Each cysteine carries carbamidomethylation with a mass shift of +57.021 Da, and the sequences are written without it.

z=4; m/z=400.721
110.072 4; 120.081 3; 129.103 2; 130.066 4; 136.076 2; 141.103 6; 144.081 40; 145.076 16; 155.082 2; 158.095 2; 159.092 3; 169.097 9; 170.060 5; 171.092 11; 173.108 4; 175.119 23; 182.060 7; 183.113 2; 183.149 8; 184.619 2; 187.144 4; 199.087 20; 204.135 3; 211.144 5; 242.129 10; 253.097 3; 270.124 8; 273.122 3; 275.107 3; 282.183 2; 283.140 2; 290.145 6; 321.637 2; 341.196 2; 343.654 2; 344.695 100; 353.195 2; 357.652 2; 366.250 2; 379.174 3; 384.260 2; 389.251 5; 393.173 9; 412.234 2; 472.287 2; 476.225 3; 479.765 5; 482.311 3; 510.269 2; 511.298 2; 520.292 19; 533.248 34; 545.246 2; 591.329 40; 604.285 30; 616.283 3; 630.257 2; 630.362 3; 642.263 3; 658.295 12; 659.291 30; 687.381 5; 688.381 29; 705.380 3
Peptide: [-17.0265]-QATINIGTIGHVAHGK (prob. 90%)
Theoretical neutral mass: 1598.8529 Da
Explained intensity: 4%
Backbone bonds with an ion: 5 of 15
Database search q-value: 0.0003
Stretches of unproven order: Q1-I9, G10-H11, G15-K16
Assigned peaks: H immonium 110.072, y1-H2O 129.103, a2 155.082, y2 204.135, y3 341.196, y7 2+ 353.195, y4 412.234, y10-H2O 2+ 479.765, y5 511.298, y7 705.380

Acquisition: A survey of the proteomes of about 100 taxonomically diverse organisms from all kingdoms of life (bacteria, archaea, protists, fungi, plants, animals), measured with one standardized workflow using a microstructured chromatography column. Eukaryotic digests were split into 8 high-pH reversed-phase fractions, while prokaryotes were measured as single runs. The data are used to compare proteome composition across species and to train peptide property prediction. Conditions of this sample: organism: Gallus gallus; fraction: high-pH fraction 7. The proteins were cleaved with trypsin. MS2 spectra: HCD, acquired on Q Exactive.